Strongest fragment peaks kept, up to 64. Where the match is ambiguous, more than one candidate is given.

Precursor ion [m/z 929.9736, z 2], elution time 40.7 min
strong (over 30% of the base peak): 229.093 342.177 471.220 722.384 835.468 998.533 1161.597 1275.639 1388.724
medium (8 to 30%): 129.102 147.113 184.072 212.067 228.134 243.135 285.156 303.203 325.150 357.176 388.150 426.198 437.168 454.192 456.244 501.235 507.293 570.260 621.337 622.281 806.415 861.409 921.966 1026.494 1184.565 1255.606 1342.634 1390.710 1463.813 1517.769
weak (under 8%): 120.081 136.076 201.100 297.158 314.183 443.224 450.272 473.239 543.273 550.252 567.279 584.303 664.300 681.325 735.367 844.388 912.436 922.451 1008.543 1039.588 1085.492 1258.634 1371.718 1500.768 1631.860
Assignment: NNLELNYYLTNGFGVK
How sure: firm, 99%
Could also be: none close
PTMs: none
Monoisotopic mass: 1857.9261 Da
Bonds covered: 13 of 15
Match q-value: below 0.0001
Species: Cellulophaga lytica
Order not shown by the fragments: G14-V15
Peak identities: 120.08 -> F immonium; 129.10 -> y1-18; 136.08 -> Y immonium; 147.11 -> y1; 201.10 -> a2; 212.07 -> b2-17; 228.13 -> internal NL; 229.09 -> b2; 243.14 -> internal LE; 303.20 -> y3; 314.18 -> a3; 325.15 -> b3-17; 342.18 -> b3; 357.18 -> internal NLE; 443.22 -> a4; 450.27 -> y4; 454.19 -> b4-17; 471.22 -> b4; 507.29 -> y5; 567.28 -> b5-17; 584.30 -> b5; 621.34 -> y6; 681.33 -> b6-17; 722.38 -> y7; 835.47 -> y8; 844.39 -> b7-17; 861.41 -> b7; 998.53 -> y9; 1161.60 -> y10; 1275.64 -> y11; 1388.72 -> y12; 1517.77 -> y13

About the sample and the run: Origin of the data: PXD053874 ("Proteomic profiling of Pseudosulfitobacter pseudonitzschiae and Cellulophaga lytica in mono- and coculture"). Organisms in this study: Cellulophaga lytica and Pseudosulfitobacter pseudonitzschiae. Recorded for this sample: material: cells from agar colonies; medium: RMAR agar (1.2% agar). Protease: trypsin. Instrument and fragmentation method: Orbitrap Exploris 480, HCD.